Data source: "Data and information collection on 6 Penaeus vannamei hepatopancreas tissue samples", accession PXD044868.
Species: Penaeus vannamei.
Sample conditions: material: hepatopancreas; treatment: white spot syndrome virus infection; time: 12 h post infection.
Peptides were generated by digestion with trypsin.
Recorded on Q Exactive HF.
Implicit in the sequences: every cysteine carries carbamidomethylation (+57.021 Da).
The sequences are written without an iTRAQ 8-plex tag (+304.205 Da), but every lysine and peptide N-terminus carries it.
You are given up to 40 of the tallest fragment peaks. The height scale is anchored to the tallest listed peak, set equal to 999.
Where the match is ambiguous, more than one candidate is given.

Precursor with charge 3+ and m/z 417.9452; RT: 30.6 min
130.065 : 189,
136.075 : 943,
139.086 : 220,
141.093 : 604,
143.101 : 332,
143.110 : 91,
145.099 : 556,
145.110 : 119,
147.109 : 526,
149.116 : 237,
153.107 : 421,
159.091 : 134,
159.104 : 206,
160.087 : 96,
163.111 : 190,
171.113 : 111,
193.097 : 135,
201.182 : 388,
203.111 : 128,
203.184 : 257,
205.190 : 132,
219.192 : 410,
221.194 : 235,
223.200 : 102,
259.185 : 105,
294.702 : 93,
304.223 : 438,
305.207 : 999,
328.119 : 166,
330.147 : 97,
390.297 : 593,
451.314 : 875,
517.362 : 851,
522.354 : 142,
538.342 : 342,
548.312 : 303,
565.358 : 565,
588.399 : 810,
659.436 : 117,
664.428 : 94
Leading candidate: VLAAAAK (0.99)
Modified residues: only the fixed ones | Precursor error: -2.7 ppm | Share of listed intensity explained: 22% | Bond coverage: 5 of 6 | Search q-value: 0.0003 | Observed mass: 1250.814 Da | Stretches of unproven order: V1-L2
Peak assignments:
451.314 y1
522.354 y2
664.428 y4
517.362 b2
588.399 b3
659.436 b4